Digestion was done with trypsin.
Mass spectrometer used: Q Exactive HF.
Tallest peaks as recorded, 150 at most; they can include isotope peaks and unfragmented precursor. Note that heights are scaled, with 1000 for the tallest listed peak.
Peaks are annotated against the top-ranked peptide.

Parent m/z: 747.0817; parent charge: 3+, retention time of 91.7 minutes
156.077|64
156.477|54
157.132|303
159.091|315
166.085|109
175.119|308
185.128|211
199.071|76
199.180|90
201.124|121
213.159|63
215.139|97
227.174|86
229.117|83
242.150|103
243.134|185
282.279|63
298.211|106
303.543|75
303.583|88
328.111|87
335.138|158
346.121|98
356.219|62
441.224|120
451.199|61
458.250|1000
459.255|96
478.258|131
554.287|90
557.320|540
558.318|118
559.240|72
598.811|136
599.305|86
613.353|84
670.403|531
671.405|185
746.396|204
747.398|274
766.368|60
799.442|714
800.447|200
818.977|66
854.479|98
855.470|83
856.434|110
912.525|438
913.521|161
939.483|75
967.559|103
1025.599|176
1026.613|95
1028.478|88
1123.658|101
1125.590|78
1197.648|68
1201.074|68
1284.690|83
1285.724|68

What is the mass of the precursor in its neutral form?
Computed: 2238.223 Da. Method: (m/z − 1.00728) × 3.

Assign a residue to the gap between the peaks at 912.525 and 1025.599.
They sit 113.074 apart, and that matches leucine or isoleucine (L/I) (residue mass 113.084).

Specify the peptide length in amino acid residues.
Number of residues: 20.

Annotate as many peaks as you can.
175.119: y1; 458.250: y3; 557.320: y4; 670.403: y5; 799.442: y6; 912.525: y7; 1025.599: y8; 185.128: b2; 298.211: b3; 613.353: b6; 856.434: b8; 441.224: y3-17; 157.132: a2; 199.180: int. LL-28; 201.124: int. SL; 213.159: int. LV; 215.139: int. LE-28; 227.174: int. LL; 229.117: int. LD; 243.134: int. LE; 356.219: int. LLE; 159.091: immonium W; 459.255: y3 isotope; 558.318: y4 isotope; 671.405: y5 isotope; 800.447: y6 isotope; 913.521: y7 isotope

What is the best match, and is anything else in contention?
ALLDSLNEVSTALLELVPWR, high, 99%

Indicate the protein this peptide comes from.
Dystonin (DST, A0AAA9SCC2), residues 5856 to 5875.

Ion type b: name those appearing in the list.
b2, b3, b6 and b8.

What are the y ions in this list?
y1, y3, y4, y5, y6, y7 and y8.

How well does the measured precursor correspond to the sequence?
Using the theoretical m/z of 747.0826, one obtains an error of -1.2 ppm.